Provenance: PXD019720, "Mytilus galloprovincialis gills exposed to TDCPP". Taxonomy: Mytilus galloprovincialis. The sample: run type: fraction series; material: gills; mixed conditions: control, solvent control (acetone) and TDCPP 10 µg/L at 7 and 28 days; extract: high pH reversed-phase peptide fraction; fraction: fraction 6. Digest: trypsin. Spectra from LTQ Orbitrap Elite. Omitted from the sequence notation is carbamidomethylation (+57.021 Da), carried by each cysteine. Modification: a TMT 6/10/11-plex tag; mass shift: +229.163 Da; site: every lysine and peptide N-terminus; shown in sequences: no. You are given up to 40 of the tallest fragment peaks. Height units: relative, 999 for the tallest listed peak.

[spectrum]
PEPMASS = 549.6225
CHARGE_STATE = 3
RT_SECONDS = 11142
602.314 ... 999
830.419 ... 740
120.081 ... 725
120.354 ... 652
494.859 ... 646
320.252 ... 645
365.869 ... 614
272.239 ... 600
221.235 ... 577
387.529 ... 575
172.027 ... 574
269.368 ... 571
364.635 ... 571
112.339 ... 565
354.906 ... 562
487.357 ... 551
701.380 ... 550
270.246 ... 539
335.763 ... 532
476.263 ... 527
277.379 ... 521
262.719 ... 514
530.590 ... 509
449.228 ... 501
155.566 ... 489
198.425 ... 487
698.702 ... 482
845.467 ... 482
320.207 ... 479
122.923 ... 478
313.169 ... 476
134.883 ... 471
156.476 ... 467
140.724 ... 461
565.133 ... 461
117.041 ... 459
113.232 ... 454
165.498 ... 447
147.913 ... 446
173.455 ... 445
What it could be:
1. WGEVEFPPPFGR [90%]
Intensity explained: 16%; Cleavages seen: 4 of 11; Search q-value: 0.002; Protein's organism: Mytilus galloprovincialis; Precursor neutral mass: 1645.846 Da; Residues whose order the peaks leave open: W1-E3, F6-P8, P9-R12
Peaks accounted for: {"120.081": "imm F", "476.263": "y4", "602.314": "b3", "701.380": "b4", "830.419": "b5"}